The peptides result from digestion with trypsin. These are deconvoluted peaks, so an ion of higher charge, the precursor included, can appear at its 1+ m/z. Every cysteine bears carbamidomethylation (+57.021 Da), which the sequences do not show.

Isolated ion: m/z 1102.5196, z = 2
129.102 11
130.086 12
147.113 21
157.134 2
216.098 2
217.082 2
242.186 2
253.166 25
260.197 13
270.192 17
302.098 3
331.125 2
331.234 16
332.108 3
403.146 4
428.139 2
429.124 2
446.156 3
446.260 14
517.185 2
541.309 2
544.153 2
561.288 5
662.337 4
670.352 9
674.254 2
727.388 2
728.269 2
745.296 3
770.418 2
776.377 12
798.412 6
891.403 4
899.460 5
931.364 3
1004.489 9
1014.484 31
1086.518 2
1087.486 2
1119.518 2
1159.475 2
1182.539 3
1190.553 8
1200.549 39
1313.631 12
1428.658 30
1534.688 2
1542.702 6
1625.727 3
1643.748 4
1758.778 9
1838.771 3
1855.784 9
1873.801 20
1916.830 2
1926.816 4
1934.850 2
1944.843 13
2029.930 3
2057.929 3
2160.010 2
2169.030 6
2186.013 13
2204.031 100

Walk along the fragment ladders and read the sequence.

Precursor neutral mass is 2203.025 Da (m/z 1102.5196, charge state 2+).

For the y series, read from the C-terminus and start from water plus a proton (19.018):
y1 147.113: +128.095 = K
y2 260.197: +113.084 = L/I
y3 331.234: +71.037 = A
y4 446.260: +115.026 = D
y5 561.288: +115.028 = D
y6 662.337: +101.049 = T
y7 776.377: +114.040 = N
y8 891.403: +115.026 = D
y9 1004.489: +113.086 = L/I
y10 1119.518: +115.029 = D
y11 1190.553: +71.035 = A
y ion 1534.688: +344.135 = a gap that this step does not resolve
y ion 1934.850: +400.162 = a gap that this step does not resolve
Spacing between the final y ion and MH+: 269.18 = tentatively L/I + R, order unknown

From a start of one proton (1.007), the b ions read from the N-terminal end:
b2 270.192: +269.185 = tentatively L/I + R, order unknown
b ion 541.309: +271.117 = tentatively D + R, order unknown
b ion 670.352: +129.043 = E
b ion 798.412: +128.060 = tentatively Q, or A + G, order unknown
b ion 899.460: +101.048 = T
b ion 1014.484: +115.024 = D
b ion 1200.549: +186.065 = tentatively W, or A + D, or E + G, order unknown
b ion 1313.631: +113.082 = L/I
b ion 1428.658: +115.027 = D
b ion 1542.702: +114.044 = N
b ion 1643.748: +101.046 = T
b ion 1758.778: +115.030 = D
b ion 1873.801: +115.023 = D
b ion 1944.843: +71.042 = A
b ion 2057.929: +113.086 = L/I
Final b -> MH+ less water: 128.09 = K

Together the steps give [269.185 Da][271.117 Da]E[128.060 Da]TDADLDNTDDALK, with each open stretch written as its mass. L is written for L/I.

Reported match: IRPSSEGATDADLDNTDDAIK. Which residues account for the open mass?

Gap 269.185 -> IR (269.185)
Gap 271.117 -> PSS (271.117)
Gap 128.060 -> GA (128.059)
Whole peptide: calculated 2203.024 Da, measured 2203.025.

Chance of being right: 0.99
Identified fragments: 2204.031 parent, 1200.549 b12, 1014.484 b10, 1428.658 b14, 253.166 b2-NH3, 147.113 y1, 1873.801 b18, 270.192 b2, 331.234 y3, 446.260 y4, 260.197 y2, 1944.843 b19, 1313.631 b13, 776.377 y7, 130.086 y1-NH3, 129.102 y1-H2O, 1004.489 y9, 1855.784 b18-H2O, 1758.778 b17, 670.352 b6, 1190.553 y11, 1542.702 b15, 798.412 b8, 561.288 y5, 899.460 b9, 1643.748 b16, 891.403 y8, 403.146 int. TDAD, 1926.816 b19-H2O, 662.337 y6, 302.098 int. DAD, 1182.539 b12-H2O, 332.108 int. TDD, 1625.727 b16-H2O, 2057.929 b20, 2029.930 a20, 216.098 int. NT, 1534.688 y15, 1916.830 y19-H2O, 1934.850 y19, 770.418 a8, 217.082 int. SE, 1119.518 y10, 242.186 y2-H2O, 331.125 int. DNT, 541.309 b5